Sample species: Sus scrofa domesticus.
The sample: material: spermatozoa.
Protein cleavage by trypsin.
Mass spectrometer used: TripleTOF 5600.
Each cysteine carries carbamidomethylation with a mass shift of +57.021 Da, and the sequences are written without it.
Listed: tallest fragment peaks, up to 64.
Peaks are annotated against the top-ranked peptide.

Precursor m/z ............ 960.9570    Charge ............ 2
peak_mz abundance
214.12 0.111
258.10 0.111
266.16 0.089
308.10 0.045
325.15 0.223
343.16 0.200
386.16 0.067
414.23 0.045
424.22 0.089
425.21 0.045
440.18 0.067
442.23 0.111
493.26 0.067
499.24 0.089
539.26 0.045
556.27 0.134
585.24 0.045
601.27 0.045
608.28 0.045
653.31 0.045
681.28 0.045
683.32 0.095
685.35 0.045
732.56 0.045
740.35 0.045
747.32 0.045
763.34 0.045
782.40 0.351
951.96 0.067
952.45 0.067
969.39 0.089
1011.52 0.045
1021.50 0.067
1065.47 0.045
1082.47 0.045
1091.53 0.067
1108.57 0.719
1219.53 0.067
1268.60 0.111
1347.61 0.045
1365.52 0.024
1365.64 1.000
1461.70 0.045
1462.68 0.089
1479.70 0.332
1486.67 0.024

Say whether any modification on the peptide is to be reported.
No, there is none to report.

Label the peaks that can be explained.
* 685.35 = y5
* 782.40 = y6 +P
* 1011.52 = y8 +TQ
* 1108.57 = y9 +P
* 1268.60 = y10 +C
* 1365.64 = y11 +P
* 683.32 = y11²⁺
* 1479.70 = y12 +N
* 740.35 = y12²⁺
* 343.16 = b3 +EVN
* 442.23 = b4 +V
* 556.27 = b5 +N
* 1091.53 = y9-NH3
* 1347.61 = y11-H2O
* 1461.70 = y12-H2O
* 1462.68 = y12-NH3
* 325.15 = b3-H2O
* 424.22 = b4-H2O
* 425.21 = b4-NH3
* 539.26 = b5-NH3
* 1219.53 = b11-NH3
* 951.96 = precursor-H2O²⁺
* 952.45 = precursor-NH3²⁺
* 214.12 = internal-VN

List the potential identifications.
1. EVNVNPCPTQPCQLHK (0.99)

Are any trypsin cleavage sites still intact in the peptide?
No site was missed.

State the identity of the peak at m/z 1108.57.
The signal at m/z 1108.57 corresponds to y9, namely the last 9 residues (PTQPCQLHK), charge 1+.

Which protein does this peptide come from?
NPC intracellular cholesterol transporter 2 (NPC2, O97763), residues 36 to 51; it is shared, with other genes numbering 1.

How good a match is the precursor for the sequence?
Theoretical m/z = 960.9564, thus error = +0.6 ppm.